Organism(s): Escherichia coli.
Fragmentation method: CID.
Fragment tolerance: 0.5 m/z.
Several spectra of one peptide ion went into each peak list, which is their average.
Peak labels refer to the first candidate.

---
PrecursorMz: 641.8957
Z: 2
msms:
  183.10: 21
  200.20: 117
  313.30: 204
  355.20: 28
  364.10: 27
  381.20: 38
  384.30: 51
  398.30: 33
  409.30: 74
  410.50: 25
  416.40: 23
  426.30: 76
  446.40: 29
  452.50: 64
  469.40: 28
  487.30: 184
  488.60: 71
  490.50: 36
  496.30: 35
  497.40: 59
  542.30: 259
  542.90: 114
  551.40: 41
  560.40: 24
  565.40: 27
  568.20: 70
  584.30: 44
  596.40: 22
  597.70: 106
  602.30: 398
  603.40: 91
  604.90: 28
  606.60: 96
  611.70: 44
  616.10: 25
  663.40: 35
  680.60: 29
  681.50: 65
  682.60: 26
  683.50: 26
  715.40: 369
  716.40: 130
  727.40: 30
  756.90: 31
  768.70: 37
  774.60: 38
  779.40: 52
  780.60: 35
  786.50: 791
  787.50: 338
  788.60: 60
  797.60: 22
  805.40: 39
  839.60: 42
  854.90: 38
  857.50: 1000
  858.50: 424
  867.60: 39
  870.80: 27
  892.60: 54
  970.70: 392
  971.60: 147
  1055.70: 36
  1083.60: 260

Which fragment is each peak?
y3 (416.40) | y4 (487.30) | y5 (602.30) | y6 (715.40) | y7 (786.50) | y8 (857.50) | y9 (970.70) | y10 (1083.60) | y10²⁺ (542.30) | y11²⁺ (606.60) | b2 (200.20) | b3 (313.30) | b4 (426.30) | b5 (497.40) | b6 (568.20) | b7 (681.50) | b9 (867.60) | y5-H2O (584.30) | b2-NH3 (183.10) | b4-NH3 (409.30) | b6-NH3 (551.40) | b7-H2O (663.40) | b8-NH3 (779.40) | y5 13C (603.40) | b7 13C (682.60) | y6 13C (716.40) | y7 13C (787.50) | y8 13C (858.50) | y9 13C (971.60)

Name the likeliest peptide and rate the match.
AQLLAAIDALKR
Confidence: high, 99%

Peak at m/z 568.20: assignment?
m/z 568.20 is assigned as b6, that is, the first 6 residues (AQLLAA), charge 1+.